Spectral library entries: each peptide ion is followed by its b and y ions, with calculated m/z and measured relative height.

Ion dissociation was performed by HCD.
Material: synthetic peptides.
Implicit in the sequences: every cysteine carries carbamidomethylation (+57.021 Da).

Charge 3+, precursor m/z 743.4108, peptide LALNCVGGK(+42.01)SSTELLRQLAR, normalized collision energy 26
779.439 , 100.0 "y14++";
966.010 , 52.0 "y17++";
828.973 , 43.0 "y15++";
908.989 , 41.0 "y16++";
1022.552 , 22.0 "y18++";
750.928 , 14.0 "y13++";
185.128 , 11.0 "b2";
637.365 , 6.0 "y11++";
1058.071 , 6.0 "y19++";
412.255 , 5.0 "b4";
298.213 , 4.0 "b3";
722.418 , 3.0 "y12++";
572.286 , 2.0 "b5";
593.849 , 2.0 "y10++";
671.354 , 2.0 "b6";
175.119 , 1.0 "y1"

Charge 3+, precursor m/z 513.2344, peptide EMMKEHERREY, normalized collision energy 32
639.306 , 100.0 "y9++";
573.786 , 53.1 "y8++";
509.739 , 40.6 "y7++";
445.217 , 21.9 "y6++";
704.827 , 12.5 "y10++";
261.090 , 9.4 "b2";
312.167 , 6.2 "y4++";
678.811 , 6.2 "b10++";
182.081 , 3.1 "y1";
623.326 , 3.1 "y4"

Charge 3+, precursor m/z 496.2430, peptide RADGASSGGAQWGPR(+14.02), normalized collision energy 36
529.288 , 100.0 "y4";
343.209 , 84.0 "y3";
759.338 , 73.0 "b9";
657.347 , 37.0 "y5";
471.231 , 36.0 "b5";
400.194 , 29.0 "b4";
189.135 , 22.0 "y1";
558.263 , 22.0 "b6";
830.375 , 20.0 "b10";
958.434 , 20.0 "b11";
286.187 , 19.0 "y2";
343.172 , 18.0 "b3";
842.427 , 16.0 "y8";
702.317 , 13.0 "b8";
785.405 , 11.0 "y7";
645.295 , 10.0 "b7";
728.384 , 10.0 "y6";
172.108 , 6.0 "y3++";
236.119 , 4.0 "b5++";
929.459 , 4.0 "y9";
228.146 , 2.0 "b2";
279.635 , 2.0 "b6++";
351.662 , 1.0 "b8++";
380.173 , 1.0 "b9++"

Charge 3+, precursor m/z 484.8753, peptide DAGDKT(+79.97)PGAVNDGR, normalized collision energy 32
785.390 , 100.0 "y8";
461.210 , 75.0 "y4";
232.140 , 57.0 "y2";
560.279 , 54.0 "y5";
187.071 , 51.0 "b2";
631.316 , 38.0 "y6";
633.777 , 37.0 "y12++";
688.337 , 23.0 "y7";
393.199 , 18.0 "y8++";
175.119 , 14.0 "y1";
347.167 , 12.0 "y3";
547.753 , 12.0 "y10++";
244.093 , 6.0 "b3";
605.267 , 6.0 "y11++";
280.643 , 5.0 "y5++";
822.303 , 5.0 "b8";
359.120 , 4.0 "b4";
487.215 , 4.0 "b5";
893.340 , 4.0 "b9";
668.229 , 3.0 "b6";
966.404 , 3.0 "y9"

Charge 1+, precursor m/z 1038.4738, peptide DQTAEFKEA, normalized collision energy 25
545.220 , 100.0 "b5";
494.261 , 92.9 "y4";
347.193 , 83.7 "y3";
692.289 , 50.0 "b6";
244.093 , 34.7 "b2";
416.178 , 31.6 "b4";
345.140 , 29.6 "b3";
623.304 , 22.4 "y5";
949.426 , 22.4 "b8";
694.341 , 14.3 "y6";
820.384 , 9.2 "b7";
795.388 , 8.2 "y7";
923.447 , 8.2 "y8"

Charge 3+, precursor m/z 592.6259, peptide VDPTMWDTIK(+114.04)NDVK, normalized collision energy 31
781.388 , 100.0 "y12++";
717.389 , 65.0 "y5";
215.103 , 62.0 "b2";
246.181 , 42.0 "y2";
1046.548 , 39.0 "y8";
1232.627 , 31.0 "y9";
147.113 , 27.0 "y1";
475.251 , 27.0 "y4";
931.521 , 23.0 "y7";
830.473 , 16.0 "y6";
1363.667 , 14.0 "y10";
616.817 , 13.0 "y9++";
682.337 , 12.0 "y10++";
732.861 , 11.0 "y11++";
415.740 , 8.0 "y6++";
359.198 , 7.0 "y5++";
361.208 , 7.0 "y3";
466.264 , 6.0 "y7++";
838.901 , 6.0 "y13++";
1464.715 , 4.0 "y11";
413.203 , 2.0 "b4";
523.777 , 2.0 "y8++";
544.244 , 2.0 "b5"

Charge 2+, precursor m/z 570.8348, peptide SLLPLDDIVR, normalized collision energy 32
827.462 , 100.0 "y7";
414.235 , 45.0 "y7++";
201.123 , 36.0 "b2";
617.325 , 18.0 "y5";
730.409 , 14.0 "y6";
940.546 , 10.0 "y8";
470.777 , 6.0 "y8++";
502.298 , 6.0 "y4";
387.271 , 5.0 "y3";
314.207 , 4.0 "b3";
175.119 , 3.0 "y1"

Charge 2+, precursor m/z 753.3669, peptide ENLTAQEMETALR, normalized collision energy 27
1048.509 , 100.0 "y9";
977.472 , 91.0 "y8";
1149.557 , 89.0 "y10";
849.413 , 62.0 "y7";
244.093 , 60.0 "b2";
720.371 , 45.0 "y6";
357.177 , 21.0 "b3";
589.330 , 20.0 "y5";
460.288 , 19.0 "y4";
1262.641 , 18.0 "y11";
458.225 , 14.0 "b4";
175.119 , 11.0 "y1";
359.240 , 10.0 "y3";
631.824 , 8.0 "y11++";
288.203 , 7.0 "y2";
529.262 , 5.0 "b5";
657.320 , 5.0 "b6";
786.363 , 4.0 "b7";
489.240 , 3.0 "y8++";
524.758 , 3.0 "y9++";
575.282 , 3.0 "y10++";
688.846 , 2.0 "y12++";
917.403 , 2.0 "b8"

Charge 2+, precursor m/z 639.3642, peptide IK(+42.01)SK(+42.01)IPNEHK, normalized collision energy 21
994.532 , 100.0 "y8";
624.310 , 85.0 "y5";
284.197 , 58.0 "b2";
654.419 , 38.0 "b5";
582.822 , 31.0 "y9++";
541.334 , 17.0 "b4";
737.394 , 15.0 "y6";
371.229 , 13.0 "b3";
907.500 , 12.0 "y7";
566.311 , 7.0 "b9++";
147.113 , 5.0 "y1";
1131.616 , 4.0 "b9";
497.769 , 2.0 "y8++";
1164.637 , 1.0 "y9"

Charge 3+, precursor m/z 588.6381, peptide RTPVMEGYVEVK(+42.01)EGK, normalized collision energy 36
771.382 , 100.0 "b7";
731.393 , 61.0 "y6";
934.445 , 49.0 "b8";
503.282 , 46.0 "y4";
454.277 , 45.0 "b4";
585.318 , 44.0 "b5";
602.351 , 37.0 "y5";
830.462 , 34.0 "y7";
714.360 , 22.0 "b6";
204.134 , 19.0 "y2";
333.177 , 19.0 "y3";
147.113 , 12.0 "y1";
357.684 , 9.0 "b6++";
1162.556 , 8.0 "b10";
1033.514 , 7.0 "b9";
1050.547 , 7.0 "y9";
258.156 , 3.0 "b2";
301.679 , 3.0 "y5++";
386.195 , 3.0 "b7++";
993.525 , 3.0 "y8"

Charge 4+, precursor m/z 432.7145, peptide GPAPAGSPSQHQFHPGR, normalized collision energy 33
155.081 , 100.0 "b2";
329.193 , 94.0 "y3";
595.794 , 49.0 "y10++";
226.119 , 45.0 "b3";
175.119 , 38.0 "y1";
613.320 , 36.0 "y5";
703.340 , 34.0 "y13++";
466.252 , 30.0 "y4";
741.379 , 30.0 "y6";
878.438 , 27.0 "y7";
667.821 , 25.0 "y12++";
439.723 , 21.0 "y7++";
397.532 , 18.0 "y10+++";
547.268 , 13.0 "y9++";
165.100 , 12.0 "y3++";
232.140 , 10.0 "y2";
639.310 , 10.0 "y11++";
501.580 , 9.0 "y14+++";
1093.529 , 6.0 "y9";
1006.497 , 5.0 "y8";
156.089 , 3.0 "y4+++";
426.543 , 3.0 "y11+++";
293.484 , 2.0 "y7+++";
445.550 , 2.0 "y12+++";
451.230 , 2.0 "b6";
538.262 , 2.0 "b7";
1190.581 , 2.0 "y10"

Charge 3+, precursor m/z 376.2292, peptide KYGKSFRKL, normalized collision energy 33
650.398 , 100.0 "y5";
835.515 , 34.7 "y7";
499.793 , 28.4 "y8++";
563.366 , 24.2 "y4";
418.261 , 22.1 "y7++";
778.493 , 11.6 "y6";
416.298 , 9.5 "y3";
389.750 , 8.4 "y6++";
349.187 , 5.3 "b3";
260.197 , 4.2 "y2";
132.102 , 3.2 "y1";
325.703 , 3.2 "y5++";
434.245 , 3.2 "b7++";
477.282 , 3.2 "b4";
867.484 , 3.2 "b7";
292.166 , 2.1 "b2"